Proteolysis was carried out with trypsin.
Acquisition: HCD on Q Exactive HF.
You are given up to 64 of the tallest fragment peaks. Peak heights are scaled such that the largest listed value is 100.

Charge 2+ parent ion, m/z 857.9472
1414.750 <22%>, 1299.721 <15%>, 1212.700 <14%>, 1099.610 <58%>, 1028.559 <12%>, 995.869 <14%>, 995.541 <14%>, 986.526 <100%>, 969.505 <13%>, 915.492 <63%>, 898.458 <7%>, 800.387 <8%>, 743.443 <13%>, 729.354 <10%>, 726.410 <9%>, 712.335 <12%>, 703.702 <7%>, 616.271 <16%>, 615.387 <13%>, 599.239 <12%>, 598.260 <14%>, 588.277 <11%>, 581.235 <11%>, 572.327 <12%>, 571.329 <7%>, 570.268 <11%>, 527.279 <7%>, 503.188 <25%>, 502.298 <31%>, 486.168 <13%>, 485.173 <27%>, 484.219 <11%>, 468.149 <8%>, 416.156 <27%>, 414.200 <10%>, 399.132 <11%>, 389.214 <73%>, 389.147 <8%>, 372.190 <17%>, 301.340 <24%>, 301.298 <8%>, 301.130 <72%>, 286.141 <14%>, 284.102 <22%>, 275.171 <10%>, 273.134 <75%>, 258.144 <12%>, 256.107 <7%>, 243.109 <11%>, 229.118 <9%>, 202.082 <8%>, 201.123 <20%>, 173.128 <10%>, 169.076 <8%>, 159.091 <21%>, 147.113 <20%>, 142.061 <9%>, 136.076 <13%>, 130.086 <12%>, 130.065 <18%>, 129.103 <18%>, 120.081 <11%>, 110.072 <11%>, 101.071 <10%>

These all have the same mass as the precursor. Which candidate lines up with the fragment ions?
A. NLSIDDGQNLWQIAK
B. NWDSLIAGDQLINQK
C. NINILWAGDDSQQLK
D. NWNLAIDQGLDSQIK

Option: B; peptide: NWDSLIAGDQLINQK. The number of matched b and y ions is 1 for A, 18 for B, 1 for C and 3 for D.

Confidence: 90%
Labelled peaks: imm. Q = 101.07, y1-H2O = 129.10, y1-NH3 = 130.09, y1 = 147.11, imm. W = 159.09, internal SL-CO = 173.13, internal SL = 201.12, internal NQ = 243.11, y2-NH3 = 258.14, a2 = 273.13, y2 = 275.17, b2-NH3 = 284.10, b2 = 301.13, y3-NH3 = 372.19, internal WDS = 389.15, y3 = 389.21, b3-NH3 = 399.13, internal GDQL = 414.20, b3 = 416.16, b4-H2O = 485.17, b4-NH3 = 486.17, y4 = 502.30, b4 = 503.19, a5 = 588.28, b5-H2O = 598.26, b5-NH3 = 599.24, y5 = 615.39, b5 = 616.27, b6-NH3 = 712.34, y6-NH3 = 726.41, b6 = 729.35, y6 = 743.44, b7 = 800.39, y8-NH3 = 898.46, y8 = 915.49, y9-NH3 = 969.51, y9 = 986.53, y10 = 1099.61, y11 = 1212.70, y12 = 1299.72, y13 = 1414.75